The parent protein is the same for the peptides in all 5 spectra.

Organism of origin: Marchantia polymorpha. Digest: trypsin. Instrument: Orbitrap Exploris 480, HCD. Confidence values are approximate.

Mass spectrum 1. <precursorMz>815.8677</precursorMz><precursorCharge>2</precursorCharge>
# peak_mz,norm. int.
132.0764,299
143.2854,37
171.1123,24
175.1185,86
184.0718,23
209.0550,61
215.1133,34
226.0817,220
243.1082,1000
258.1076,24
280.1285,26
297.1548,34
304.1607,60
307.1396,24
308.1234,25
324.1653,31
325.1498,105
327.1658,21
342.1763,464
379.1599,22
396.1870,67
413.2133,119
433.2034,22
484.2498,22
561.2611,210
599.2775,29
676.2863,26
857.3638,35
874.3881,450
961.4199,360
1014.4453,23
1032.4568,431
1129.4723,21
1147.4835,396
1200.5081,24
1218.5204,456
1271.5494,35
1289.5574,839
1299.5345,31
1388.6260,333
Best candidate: NQVAADASPTDQEER
Certainty: 99%
Labelled peaks:
  171.1123 VA internal
  175.1185 y1
  215.1133 a2
  226.0817 b2-NH3
  243.1082 b2
  258.1076 QE internal
  304.1607 y2
  324.1653 b3-H2O
  325.1498 b3-NH3
  342.1763 b3
  396.1870 b4-NH3
  413.2133 b4
  433.2034 y3
  484.2498 b5
  561.2611 y4
  599.2775 b6
  676.2863 y5
  857.3638 y7-NH3
  874.3881 y7
  961.4199 y8
  1014.4453 y9-H2O
  1032.4568 y9
  1129.4723 y10-H2O
  1147.4835 y10
  1200.5081 y11-H2O
  1218.5204 y11
  1271.5494 y12-H2O
  1289.5574 y12
  1388.6260 y13

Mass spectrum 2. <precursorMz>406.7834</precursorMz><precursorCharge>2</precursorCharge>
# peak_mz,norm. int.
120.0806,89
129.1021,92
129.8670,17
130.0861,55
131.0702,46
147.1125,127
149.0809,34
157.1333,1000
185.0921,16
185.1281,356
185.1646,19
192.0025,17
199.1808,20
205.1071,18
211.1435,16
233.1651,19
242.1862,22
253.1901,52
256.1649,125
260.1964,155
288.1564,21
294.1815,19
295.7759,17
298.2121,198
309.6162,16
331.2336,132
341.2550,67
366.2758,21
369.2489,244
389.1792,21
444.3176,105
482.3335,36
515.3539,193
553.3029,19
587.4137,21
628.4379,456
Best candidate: AILALALK
Certainty: 99%
Labelled peaks:
  129.1021 y1-H2O
  130.0861 y1-NH3
  147.1125 y1
  157.1333 a2
  185.1281 b2
  242.1862 y2-H2O
  256.1649 ALA internal
  260.1964 y2
  298.2121 b3
  331.2336 y3
  341.2550 a4
  369.2489 b4
  444.3176 y4
  482.3335 b5
  515.3539 y5
  628.4379 y6

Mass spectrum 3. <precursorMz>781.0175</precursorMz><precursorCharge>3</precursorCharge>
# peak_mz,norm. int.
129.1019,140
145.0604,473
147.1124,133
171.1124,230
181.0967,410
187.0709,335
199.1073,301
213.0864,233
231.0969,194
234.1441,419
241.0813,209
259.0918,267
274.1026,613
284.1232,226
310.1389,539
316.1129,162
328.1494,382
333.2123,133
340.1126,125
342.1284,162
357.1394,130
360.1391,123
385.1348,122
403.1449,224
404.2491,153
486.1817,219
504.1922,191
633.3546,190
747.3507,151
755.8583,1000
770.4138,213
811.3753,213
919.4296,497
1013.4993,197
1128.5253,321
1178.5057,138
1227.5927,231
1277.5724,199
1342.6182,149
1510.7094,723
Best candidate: SGEETPTEPADVDNEHTQAVSK
Certainty: 99%
Labelled peaks:
  129.1019 y1-H2O
  145.0604 b2
  147.1124 y1
  171.1124 AV internal
  181.0967 TP-H2O internal
  187.0709 GE internal
  199.1073 TP internal
  213.0864 ET-H2O internal
  231.0969 ET internal
  234.1441 y2
  241.0813 EE-H2O internal
  259.0918 EE internal
  274.1026 b3
  284.1232 PAD internal
  310.1389 ETP-H2O internal
  316.1129 GEE internal
  328.1494 ETP internal
  333.2123 y3
  342.1284 EET-H2O internal
  360.1391 EET internal
  385.1348 b4-H2O
  403.1449 b4
  404.2491 y4
  486.1817 b5-H2O
  504.1922 b5
  633.3546 y6
  747.3507 y14-NH3^2+
  755.8583 y14^2+
  770.4138 y7
  811.3753 y15-H2O^2+
  919.4296 y17^2+
  1013.4993 y9
  1128.5253 y10
  1227.5927 y11
  1342.6182 y12
  1510.7094 y14

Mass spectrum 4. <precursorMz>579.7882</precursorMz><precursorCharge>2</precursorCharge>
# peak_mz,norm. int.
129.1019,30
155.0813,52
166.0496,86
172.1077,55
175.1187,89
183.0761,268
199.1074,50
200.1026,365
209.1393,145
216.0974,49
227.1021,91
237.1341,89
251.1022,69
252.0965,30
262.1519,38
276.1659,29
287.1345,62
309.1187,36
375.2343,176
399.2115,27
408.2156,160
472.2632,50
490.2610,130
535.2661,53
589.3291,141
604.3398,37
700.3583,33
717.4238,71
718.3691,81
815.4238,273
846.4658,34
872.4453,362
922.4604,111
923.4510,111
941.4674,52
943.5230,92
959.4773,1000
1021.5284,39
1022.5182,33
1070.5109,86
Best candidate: AQSGPEVDLSR
Certainty: 99%
Labelled peaks:
  155.0813 GP internal
  172.1077 a2
  175.1187 y1
  183.0761 b2-NH3
  199.1074 PE-CO internal
  200.1026 b2
  216.0974 QS internal
  227.1021 PE internal
  262.1519 y2
  287.1345 b3
  375.2343 y3
  399.2115 y7-H2O^2+
  408.2156 y7^2+
  490.2610 y4
  535.2661 y10-H2O^2+
  589.3291 y5
  700.3583 y6-H2O
  718.3691 y6
  815.4238 y7
  872.4453 y8
  941.4674 y9-H2O
  959.4773 y9
  1070.5109 y10-NH3

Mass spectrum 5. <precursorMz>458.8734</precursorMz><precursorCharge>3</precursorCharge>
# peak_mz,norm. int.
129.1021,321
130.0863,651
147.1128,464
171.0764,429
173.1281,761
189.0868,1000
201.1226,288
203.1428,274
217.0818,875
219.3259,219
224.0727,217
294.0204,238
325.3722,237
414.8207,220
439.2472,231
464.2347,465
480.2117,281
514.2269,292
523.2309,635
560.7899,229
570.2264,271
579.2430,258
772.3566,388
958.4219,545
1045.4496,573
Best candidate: LSESGENGHTSEK
Certainty: 99%
Labelled peaks:
  129.1021 y1-H2O
  130.0863 y1-NH3
  147.1128 y1
  171.0764 TS-H2O internal
  173.1281 a2
  189.0868 TS internal
  201.1226 b2
  217.0818 SE internal
  464.2347 y4
  514.2269 y10-H2O^2+
  523.2309 y10^2+
  579.2430 y11-NH3^2+
  772.3566 y7
  958.4219 y9
  1045.4496 y10

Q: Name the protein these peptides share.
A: Uncharacterized protein (AXG93_4360s1130, A0A176W1C0).

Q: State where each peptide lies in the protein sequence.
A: AQSGPEVDLSR (78-88), LSESGENGHTSEK (252-264), NQVAADASPTDQEER (265-279), SGEETPTEPADVDNEHTQAVSK (428-449), AILALALK (477-484).

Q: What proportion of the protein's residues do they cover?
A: Residue count: 69 covered of 526 total (13%).